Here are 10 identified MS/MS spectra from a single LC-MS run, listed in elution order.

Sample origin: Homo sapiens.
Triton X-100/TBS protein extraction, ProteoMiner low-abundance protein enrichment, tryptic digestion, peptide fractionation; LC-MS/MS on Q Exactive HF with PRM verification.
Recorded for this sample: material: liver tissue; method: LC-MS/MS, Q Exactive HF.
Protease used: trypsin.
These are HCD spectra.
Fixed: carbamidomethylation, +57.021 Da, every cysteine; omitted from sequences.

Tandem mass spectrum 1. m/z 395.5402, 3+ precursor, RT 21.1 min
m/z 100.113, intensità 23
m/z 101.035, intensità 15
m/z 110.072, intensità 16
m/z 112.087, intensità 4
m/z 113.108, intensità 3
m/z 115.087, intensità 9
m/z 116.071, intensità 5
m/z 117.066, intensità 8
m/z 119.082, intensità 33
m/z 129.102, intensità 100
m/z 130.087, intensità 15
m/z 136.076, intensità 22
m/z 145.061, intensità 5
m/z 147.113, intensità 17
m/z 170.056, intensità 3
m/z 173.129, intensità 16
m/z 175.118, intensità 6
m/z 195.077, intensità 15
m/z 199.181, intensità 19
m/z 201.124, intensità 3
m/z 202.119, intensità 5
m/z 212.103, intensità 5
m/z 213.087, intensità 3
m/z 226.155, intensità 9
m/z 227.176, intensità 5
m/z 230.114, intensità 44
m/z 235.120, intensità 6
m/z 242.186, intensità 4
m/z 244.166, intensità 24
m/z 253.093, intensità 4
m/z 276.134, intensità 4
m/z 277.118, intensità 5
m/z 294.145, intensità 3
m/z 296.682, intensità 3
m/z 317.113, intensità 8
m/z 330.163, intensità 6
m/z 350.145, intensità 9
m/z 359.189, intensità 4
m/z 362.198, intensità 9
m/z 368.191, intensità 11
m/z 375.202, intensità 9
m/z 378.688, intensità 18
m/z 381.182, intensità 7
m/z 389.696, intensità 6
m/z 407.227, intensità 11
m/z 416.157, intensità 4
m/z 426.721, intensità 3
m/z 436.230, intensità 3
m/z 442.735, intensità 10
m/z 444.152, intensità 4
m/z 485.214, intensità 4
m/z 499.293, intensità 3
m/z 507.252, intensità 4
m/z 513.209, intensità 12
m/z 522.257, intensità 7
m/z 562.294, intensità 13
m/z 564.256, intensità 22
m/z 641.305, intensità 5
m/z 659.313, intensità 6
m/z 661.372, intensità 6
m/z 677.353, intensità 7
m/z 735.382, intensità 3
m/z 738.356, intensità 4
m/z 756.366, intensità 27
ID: (carb)-GSLKPHDYPK
Confidence in the match: 99%
Explained peaks:
101.04: b1
110.07: immonium H
129.10: y1-H2O
130.09: y1-NH3
136.08: immonium Y
147.11: y1
170.06: b2-H2O
226.16: y2-H2O
244.17: y2
330.16: y5++
350.15: int. PHD
362.20: y9+++
378.69: y6++
381.18: b7-NH3++
389.70: b7++
407.23: y3
416.16: int. HDY
442.74: y7++
513.21: int. PHDY
522.26: y4
641.31: y5-H2O
659.31: y5
738.36: y6-H2O
756.37: y6

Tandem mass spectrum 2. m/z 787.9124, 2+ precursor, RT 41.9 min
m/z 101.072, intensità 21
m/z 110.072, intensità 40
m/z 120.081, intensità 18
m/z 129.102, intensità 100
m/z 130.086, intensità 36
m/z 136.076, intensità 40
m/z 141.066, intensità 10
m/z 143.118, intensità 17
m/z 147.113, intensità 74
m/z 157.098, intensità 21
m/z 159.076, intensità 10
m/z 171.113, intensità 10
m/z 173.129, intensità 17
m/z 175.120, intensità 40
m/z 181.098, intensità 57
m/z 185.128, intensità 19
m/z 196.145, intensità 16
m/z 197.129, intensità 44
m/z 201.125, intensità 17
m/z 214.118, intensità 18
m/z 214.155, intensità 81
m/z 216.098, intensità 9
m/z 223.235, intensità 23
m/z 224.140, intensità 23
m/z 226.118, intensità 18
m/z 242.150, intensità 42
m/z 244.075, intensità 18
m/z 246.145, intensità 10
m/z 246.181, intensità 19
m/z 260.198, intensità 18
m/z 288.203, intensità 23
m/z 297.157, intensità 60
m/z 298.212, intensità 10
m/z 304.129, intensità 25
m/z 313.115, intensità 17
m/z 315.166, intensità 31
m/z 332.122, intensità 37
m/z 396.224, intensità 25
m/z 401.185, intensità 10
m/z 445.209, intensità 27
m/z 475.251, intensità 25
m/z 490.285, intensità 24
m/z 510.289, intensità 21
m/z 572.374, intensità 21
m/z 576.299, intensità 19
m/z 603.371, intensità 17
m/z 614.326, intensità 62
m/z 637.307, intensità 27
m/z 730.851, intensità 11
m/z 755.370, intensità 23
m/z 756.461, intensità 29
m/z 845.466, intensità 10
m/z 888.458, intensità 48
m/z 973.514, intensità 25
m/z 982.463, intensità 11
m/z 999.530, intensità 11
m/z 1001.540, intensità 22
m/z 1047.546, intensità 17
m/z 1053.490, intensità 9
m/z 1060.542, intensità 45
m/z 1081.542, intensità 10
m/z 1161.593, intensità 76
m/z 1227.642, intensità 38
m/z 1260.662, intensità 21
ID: (carb)-IGTVTSGCPSPSLKK
Confidence in the match: 98%
Explained peaks:
129.10: a1
130.09: y1-NH3
147.11: y1
157.10: b1
214.12: b2
297.16: b3-H2O
315.17: b3
396.22: b4-H2O
572.37: y5
756.46: y7
973.51: y9
1060.54: y10
1161.59: y11
1260.66: y12

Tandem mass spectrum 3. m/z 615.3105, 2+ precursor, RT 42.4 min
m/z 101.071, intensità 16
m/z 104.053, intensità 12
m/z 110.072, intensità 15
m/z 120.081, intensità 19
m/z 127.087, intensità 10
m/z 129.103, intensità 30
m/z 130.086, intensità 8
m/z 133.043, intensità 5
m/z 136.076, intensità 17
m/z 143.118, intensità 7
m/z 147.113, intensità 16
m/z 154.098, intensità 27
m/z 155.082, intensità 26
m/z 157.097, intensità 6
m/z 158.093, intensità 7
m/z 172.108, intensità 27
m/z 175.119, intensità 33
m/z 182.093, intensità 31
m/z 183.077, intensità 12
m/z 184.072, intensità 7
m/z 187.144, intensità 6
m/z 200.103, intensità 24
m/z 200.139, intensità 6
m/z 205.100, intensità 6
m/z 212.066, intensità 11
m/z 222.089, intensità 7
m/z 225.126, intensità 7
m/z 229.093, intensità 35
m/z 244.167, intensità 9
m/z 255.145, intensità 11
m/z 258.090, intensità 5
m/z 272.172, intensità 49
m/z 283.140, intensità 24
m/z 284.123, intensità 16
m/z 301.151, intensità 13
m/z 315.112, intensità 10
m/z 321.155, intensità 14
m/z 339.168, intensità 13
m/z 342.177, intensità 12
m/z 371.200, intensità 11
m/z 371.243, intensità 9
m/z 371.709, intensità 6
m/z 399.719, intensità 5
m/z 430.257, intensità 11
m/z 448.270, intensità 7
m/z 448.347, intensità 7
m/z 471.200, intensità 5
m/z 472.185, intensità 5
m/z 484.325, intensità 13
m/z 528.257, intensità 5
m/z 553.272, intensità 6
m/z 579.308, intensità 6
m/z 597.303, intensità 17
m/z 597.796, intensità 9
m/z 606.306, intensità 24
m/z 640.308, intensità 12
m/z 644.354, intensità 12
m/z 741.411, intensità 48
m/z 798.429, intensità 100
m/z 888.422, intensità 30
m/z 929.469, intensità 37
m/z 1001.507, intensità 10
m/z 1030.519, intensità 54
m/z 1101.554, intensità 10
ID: QATMGPCLVPR
Confidence in the match: 99%
Explained peaks:
101.07: a1
104.05: immonium M
127.09: int. GP-CO
133.04: immonium C(cam)
155.08: int. GP
158.09: y1-NH3
172.11: a2
175.12: y1
182.09: b2-H2O
183.08: b2-NH3
200.10: b2
255.15: y2-NH3
258.09: int. PC
272.17: y2
283.14: b3-H2O
284.12: b3-NH3
301.15: b3
315.11: int. GPC
371.24: y3
399.72: y7++
471.20: b5-H2O
472.19: b5-NH3
484.33: y4
606.31: prec-H2O++
644.35: y5
741.41: y6
798.43: y7
929.47: y8
1030.52: y9
1101.55: y10

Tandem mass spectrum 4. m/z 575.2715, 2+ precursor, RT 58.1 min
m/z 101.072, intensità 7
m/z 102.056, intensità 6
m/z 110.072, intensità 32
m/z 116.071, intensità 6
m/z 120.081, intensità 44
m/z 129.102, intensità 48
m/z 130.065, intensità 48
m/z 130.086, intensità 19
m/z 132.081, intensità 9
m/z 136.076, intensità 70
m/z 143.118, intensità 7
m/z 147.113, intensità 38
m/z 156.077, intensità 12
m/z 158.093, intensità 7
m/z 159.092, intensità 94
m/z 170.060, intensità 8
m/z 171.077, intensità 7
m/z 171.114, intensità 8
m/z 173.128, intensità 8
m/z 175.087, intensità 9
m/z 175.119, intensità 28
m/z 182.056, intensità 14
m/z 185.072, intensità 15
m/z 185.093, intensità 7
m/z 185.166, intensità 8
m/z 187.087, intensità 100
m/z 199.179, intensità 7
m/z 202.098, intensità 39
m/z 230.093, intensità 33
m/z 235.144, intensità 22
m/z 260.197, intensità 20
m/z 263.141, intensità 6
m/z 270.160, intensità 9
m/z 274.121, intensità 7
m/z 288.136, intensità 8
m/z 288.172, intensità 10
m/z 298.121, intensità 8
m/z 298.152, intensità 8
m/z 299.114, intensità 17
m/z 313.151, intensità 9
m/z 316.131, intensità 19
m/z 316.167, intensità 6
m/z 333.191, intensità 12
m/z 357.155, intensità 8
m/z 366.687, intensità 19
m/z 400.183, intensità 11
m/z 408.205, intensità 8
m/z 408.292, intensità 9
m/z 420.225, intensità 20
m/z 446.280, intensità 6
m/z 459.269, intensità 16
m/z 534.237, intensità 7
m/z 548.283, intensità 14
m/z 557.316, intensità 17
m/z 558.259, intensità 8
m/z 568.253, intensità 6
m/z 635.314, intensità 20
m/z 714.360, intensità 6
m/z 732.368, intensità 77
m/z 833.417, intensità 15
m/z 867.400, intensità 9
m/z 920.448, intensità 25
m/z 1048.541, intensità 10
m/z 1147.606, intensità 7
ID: (carb)-WSTPSGASWK
Confidence in the match: 99%
Explained peaks:
129.10: y1-H2O
130.09: y1-NH3
147.11: y1
159.09: immonium W
202.10: a1
230.09: b1
299.11: b2-H2O
313.15: int. PSGA
316.17: y2-NH3
333.19: y2
366.69: y7++
400.18: int. PSGAS
408.21: y8-H2O++
420.23: y3
548.28: y5
635.31: y6
714.36: y7-H2O
732.37: y7
833.42: y8
920.45: y9

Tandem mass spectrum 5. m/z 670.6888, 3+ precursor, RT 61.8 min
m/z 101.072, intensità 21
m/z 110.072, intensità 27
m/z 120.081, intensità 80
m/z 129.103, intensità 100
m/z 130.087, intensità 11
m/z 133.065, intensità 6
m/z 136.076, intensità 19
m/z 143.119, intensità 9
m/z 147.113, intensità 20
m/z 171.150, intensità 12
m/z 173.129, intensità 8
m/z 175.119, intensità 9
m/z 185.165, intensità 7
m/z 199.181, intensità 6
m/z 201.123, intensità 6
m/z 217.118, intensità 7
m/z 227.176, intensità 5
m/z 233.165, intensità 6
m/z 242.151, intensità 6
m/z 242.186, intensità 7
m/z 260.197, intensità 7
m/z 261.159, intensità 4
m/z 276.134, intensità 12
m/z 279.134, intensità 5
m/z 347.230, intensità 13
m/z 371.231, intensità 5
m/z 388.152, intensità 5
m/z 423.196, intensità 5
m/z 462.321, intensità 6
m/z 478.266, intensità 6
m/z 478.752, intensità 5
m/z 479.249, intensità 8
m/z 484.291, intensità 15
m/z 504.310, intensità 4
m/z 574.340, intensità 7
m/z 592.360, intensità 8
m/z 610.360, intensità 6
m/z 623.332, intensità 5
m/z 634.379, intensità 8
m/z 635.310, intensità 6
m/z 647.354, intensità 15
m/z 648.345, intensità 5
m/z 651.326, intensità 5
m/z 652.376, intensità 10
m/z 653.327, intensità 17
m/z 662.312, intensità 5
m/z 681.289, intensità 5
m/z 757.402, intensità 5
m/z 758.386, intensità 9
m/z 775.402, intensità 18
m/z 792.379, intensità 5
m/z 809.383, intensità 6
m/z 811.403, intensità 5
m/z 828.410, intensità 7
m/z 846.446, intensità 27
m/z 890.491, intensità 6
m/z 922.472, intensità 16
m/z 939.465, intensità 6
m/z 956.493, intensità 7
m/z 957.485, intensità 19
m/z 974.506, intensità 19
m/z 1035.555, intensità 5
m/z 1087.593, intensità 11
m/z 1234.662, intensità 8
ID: IKEEFQFLQAQYHSLK picked at isotope +1
Confidence in the match: 90%
Explained peaks:
101.07: immonium Q
110.07: immonium H
120.08: immonium F
129.10: y1-H2O
130.09: y1-NH3
136.08: immonium Y
147.11: y1
173.13: int. SL-CO
201.12: int. SL
233.17: int. FL-CO
242.15: int. LQ
242.19: b2
260.20: y2
261.16: int. FL
276.13: int. FQ
347.23: y3
371.23: b3
478.75: y8-H2O++
479.25: y8-NH3++
484.29: y4
647.35: y5
757.40: b6-H2O
758.39: b6-NH3
775.40: b6
811.40: y13-NH3++
846.45: y7
922.47: b7
956.49: y8-H2O
957.49: y8-NH3
974.51: y8
1035.56: b8
1087.59: y9
1234.66: b10

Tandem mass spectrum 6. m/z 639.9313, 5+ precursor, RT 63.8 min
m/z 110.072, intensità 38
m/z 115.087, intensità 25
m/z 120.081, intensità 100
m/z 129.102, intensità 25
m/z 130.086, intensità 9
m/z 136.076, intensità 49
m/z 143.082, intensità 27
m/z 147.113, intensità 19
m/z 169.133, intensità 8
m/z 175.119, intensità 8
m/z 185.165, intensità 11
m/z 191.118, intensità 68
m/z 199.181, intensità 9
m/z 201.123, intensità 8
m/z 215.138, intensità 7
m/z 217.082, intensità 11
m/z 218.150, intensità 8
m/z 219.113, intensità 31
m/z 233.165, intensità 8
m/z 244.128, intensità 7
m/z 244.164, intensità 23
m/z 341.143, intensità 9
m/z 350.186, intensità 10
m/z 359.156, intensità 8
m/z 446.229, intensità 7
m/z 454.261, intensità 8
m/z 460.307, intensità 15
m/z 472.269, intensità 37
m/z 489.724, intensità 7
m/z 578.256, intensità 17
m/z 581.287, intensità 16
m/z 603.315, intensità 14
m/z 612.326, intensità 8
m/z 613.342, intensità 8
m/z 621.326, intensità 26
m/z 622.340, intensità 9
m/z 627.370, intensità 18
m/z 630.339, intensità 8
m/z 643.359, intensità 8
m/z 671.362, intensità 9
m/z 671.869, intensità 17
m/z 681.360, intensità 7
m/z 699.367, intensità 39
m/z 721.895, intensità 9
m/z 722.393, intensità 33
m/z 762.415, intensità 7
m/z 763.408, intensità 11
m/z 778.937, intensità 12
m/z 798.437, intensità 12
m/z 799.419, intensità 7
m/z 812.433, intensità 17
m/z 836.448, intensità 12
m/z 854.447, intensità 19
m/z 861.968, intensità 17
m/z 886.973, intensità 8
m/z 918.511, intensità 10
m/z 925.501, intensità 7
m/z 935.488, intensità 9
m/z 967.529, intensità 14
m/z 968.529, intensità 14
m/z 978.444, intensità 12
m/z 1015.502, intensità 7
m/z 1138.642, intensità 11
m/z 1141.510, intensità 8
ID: AFLMQHAPANDYLVTSHIHLHVPEGATPK picked at isotope +1
Confidence in the match: 90%
Explained peaks:
110.07: immonium H
120.08: immonium F
129.10: y1-H2O
130.09: y1-NH3
136.08: immonium Y
147.11: y1
191.12: a2
201.12: int. VT
219.11: b2
244.16: y2
350.19: y7++
359.16: int. EGAT
681.36: y7-H2O
699.37: y7
798.44: y8
799.42: y22+++
812.43: y15++
861.97: y16++
918.51: y17++
935.49: y9

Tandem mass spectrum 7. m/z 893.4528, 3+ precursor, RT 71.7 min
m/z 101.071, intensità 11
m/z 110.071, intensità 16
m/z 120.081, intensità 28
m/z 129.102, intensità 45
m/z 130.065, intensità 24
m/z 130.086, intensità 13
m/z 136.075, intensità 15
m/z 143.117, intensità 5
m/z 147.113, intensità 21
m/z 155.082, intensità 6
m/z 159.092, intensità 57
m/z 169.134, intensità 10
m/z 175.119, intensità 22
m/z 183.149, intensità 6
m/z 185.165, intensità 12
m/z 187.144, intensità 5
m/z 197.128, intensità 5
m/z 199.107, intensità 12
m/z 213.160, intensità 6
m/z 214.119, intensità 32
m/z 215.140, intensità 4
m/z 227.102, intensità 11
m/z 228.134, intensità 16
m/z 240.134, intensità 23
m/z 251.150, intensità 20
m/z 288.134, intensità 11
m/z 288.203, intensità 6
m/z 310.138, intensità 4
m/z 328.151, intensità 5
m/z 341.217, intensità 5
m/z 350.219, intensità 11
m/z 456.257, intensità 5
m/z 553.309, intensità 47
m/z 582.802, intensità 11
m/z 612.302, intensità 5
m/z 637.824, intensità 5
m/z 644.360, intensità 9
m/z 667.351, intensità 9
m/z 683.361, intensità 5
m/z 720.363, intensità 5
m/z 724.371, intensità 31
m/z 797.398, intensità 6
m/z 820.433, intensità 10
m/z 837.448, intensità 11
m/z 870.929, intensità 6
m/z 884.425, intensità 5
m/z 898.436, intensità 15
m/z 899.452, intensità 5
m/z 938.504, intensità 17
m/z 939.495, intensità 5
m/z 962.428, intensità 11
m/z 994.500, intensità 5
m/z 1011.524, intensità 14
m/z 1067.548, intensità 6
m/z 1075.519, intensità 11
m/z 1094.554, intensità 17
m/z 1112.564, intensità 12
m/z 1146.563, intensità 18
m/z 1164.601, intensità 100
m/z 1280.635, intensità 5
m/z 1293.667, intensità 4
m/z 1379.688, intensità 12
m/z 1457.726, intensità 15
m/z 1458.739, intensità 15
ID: LHVFDANTLTWSQPETLGNPPSPR picked at isotope +1
Confidence in the match: 90%
Explained peaks:
101.07: immonium Q
110.07: immonium H
120.08: immonium F
159.09: immonium W
175.12: y1
187.14: int. TL-CO
197.13: int. TL-H2O
199.11: int. PE-CO
215.14: int. TL
227.10: int. PE
251.15: b2
288.13: int. TW
310.14: int. PET-H2O
328.15: int. PET
350.22: b3
456.26: y4
553.31: y5
582.80: y11++
612.30: int. PETLGN
637.82: y12-H2O++
667.35: y6
683.36: b6
724.37: y7
797.40: b7
820.43: y8-NH3
837.45: y8
898.44: b8
938.50: y9
994.50: b9-NH3
1011.52: b9
1067.55: y10
1094.55: b10-H2O
1112.56: b10
1164.60: y11
1280.64: b11-H2O
1379.69: y13

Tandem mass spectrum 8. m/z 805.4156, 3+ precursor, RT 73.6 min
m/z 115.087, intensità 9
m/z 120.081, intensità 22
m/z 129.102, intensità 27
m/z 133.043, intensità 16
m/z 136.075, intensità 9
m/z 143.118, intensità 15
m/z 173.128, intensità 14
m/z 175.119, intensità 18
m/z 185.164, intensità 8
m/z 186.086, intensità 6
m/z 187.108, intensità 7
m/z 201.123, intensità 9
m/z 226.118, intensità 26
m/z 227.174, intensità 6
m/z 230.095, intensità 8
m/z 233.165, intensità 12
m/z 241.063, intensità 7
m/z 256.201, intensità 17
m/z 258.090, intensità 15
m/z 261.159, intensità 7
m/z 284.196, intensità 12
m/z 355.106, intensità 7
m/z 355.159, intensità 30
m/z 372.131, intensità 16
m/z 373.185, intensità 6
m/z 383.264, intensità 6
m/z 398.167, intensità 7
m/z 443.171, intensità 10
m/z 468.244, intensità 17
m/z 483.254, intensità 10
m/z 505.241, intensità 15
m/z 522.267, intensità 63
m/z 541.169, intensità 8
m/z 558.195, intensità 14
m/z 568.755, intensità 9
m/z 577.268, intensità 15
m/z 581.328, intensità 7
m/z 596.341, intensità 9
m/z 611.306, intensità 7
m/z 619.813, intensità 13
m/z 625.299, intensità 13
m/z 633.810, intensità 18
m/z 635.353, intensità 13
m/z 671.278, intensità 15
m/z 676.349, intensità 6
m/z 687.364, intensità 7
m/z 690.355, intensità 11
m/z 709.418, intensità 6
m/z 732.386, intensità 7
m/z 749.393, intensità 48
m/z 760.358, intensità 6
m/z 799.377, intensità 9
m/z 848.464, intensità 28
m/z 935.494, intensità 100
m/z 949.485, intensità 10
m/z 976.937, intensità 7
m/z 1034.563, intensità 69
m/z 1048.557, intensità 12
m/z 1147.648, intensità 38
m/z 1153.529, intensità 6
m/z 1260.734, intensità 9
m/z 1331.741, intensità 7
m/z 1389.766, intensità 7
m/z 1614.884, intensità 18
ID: CPNADLKPQEILVSVNIPYSR picked at isotope +1
Confidence in the match: 90%
Explained peaks:
133.04: a1
136.08: immonium Y
175.12: y1
186.09: int. NA
187.11: int. VS
226.12: int. PQ
227.17: int. IL
230.10: a2
258.09: b2
355.11: b3-NH3
355.16: int. PQE
372.13: b3
398.17: int. PNAD
443.17: b4
468.24: int. PQEI
483.25: int. KPQE
505.24: y4-NH3
522.27: y4
541.17: b5-NH3
558.20: b5
568.76: b10-NH3++
577.27: b10++
581.33: int. PQEIL
625.30: b11-NH3++
633.81: b11++
635.35: y5
671.28: b6
690.36: b12++
749.39: y6
799.38: b7
848.46: y7
935.49: y8
1034.56: y9
1147.65: y10
1153.53: b10
1260.73: y11
1389.77: y12
1614.88: y14

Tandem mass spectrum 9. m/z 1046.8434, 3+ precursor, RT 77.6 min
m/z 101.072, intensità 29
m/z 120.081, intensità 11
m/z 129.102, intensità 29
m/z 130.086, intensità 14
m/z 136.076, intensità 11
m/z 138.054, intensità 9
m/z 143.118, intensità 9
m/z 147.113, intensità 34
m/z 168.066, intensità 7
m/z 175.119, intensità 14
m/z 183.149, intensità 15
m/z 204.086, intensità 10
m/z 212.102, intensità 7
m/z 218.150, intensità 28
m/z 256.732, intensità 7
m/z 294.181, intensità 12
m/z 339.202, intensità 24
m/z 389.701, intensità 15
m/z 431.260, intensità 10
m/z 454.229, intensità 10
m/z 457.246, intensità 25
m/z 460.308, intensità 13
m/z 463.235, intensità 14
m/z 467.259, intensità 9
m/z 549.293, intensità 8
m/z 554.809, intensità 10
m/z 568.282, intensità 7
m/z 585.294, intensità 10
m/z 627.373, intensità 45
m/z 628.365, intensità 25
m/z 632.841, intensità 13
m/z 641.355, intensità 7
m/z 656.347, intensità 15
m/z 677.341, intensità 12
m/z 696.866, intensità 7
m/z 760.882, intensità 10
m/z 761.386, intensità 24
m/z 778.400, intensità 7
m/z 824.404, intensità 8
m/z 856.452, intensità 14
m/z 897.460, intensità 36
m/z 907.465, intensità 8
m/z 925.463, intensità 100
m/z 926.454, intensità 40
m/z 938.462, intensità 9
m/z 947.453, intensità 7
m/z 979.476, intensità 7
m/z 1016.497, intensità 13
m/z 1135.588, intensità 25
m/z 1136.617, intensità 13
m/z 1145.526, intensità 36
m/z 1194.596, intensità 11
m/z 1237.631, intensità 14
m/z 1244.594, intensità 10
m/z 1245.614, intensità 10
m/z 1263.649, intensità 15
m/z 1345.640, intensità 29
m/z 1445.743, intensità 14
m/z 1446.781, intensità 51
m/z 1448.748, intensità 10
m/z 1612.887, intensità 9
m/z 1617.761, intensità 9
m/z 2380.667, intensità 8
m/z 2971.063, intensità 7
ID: RPASHQTFPLQQESGQTVECTVAQYFK picked at isotope +1
Confidence in the match: 90%
Explained peaks:
101.07: immonium Q
120.08: immonium F
129.10: y1-H2O
130.09: y1-NH3
136.08: immonium Y
147.11: y1
294.18: y2
339.20: int. PLQ
389.70: b7++
454.23: b8-H2O++
457.25: y3
463.24: b8++
467.26: int. PLQQ
549.29: b5
568.28: y4-NH3
585.29: y4
656.35: y5
677.34: b6
760.88: b13++
761.39: b13++ M+1
778.40: b7
824.40: b15-NH3++
856.45: y7
907.47: b8-H2O
925.46: b8
938.46: b17-H2O++
947.45: b17++
1016.50: y8
1135.59: b10
1145.53: y9
1244.59: y10
1263.65: b11
1345.64: y11
1617.76: y14

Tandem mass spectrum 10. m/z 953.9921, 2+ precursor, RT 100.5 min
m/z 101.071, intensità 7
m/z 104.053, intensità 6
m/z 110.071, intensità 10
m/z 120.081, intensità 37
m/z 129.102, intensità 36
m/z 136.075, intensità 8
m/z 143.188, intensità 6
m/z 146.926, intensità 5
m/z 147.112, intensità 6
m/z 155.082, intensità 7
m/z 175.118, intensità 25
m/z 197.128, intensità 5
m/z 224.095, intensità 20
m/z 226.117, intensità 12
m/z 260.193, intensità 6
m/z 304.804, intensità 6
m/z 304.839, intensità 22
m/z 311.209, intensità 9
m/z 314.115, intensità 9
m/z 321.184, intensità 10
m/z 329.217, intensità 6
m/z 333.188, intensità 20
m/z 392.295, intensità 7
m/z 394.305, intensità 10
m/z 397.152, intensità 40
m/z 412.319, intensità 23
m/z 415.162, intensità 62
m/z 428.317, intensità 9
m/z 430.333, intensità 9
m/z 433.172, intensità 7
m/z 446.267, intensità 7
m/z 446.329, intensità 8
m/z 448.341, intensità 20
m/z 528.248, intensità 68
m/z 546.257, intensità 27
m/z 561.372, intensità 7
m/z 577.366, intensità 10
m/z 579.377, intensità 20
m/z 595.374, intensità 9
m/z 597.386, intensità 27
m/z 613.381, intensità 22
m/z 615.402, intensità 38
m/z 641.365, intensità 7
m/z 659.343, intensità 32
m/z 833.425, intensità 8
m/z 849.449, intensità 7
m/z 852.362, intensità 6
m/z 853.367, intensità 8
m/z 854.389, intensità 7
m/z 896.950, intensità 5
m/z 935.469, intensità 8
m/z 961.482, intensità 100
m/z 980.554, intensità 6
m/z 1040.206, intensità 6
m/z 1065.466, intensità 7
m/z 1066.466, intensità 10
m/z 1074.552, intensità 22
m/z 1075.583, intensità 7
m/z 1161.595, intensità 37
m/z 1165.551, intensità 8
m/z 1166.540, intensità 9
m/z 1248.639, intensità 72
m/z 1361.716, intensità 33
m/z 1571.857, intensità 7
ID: (ac)-GMTTLLSSLGAQCVIASR
Confidence in the match: 99%
Explained peaks:
101.07: immonium Q
104.05: immonium M
175.12: y1
314.12: b3-H2O
333.19: y3
415.16: b4-H2O
433.17: b4
446.27: y4
528.25: b5-H2O
546.26: b5
659.34: b6
833.43: y7
961.48: y9
1074.55: b11
1161.60: y11
1248.64: y12
1361.72: y13